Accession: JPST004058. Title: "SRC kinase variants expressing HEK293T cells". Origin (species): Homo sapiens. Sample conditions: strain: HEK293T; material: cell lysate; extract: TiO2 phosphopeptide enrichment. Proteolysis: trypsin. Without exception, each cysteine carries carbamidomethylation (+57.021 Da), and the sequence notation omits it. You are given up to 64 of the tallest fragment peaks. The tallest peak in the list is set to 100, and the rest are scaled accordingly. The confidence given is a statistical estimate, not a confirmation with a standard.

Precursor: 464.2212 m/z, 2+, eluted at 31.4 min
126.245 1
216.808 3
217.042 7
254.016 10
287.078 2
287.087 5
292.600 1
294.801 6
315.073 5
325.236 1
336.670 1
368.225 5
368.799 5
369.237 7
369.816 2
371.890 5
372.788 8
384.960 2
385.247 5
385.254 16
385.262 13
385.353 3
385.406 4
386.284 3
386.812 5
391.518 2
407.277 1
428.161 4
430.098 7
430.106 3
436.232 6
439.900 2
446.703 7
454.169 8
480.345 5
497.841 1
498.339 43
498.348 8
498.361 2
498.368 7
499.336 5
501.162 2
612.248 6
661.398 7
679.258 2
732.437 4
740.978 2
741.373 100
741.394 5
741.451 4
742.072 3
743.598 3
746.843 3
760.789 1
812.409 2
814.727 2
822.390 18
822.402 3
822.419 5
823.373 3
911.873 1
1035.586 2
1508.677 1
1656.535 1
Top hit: DAY[+79.9663]LPLR
Estimated probability: 0.98
Lower-ranked matches: n/a
Modified residues: phosphorylation on Y3; Molecular formula: C39H63N10O14P; Monoisotopic mass: 926.4263 Da; Precursor error: +1.7 ppm; Share of listed intensity explained: 44%; Bonds covered: 4 of 6; Protein: DNA polymerase delta catalytic subunit (POLD1, P28340); Protein positions: 515-521; Species: Homo sapiens; Neutral mass: 926.428 Da
Fragment ions: 385.254 y3; 498.339 y4; 741.373 y5; 812.409 y6; 430.098 b3; 368.225 y3-NH3; 287.078 internal AY[+79.9663]-CO; 315.073 internal AY[+79.9663]; 428.161 internal AY[+79.9663]L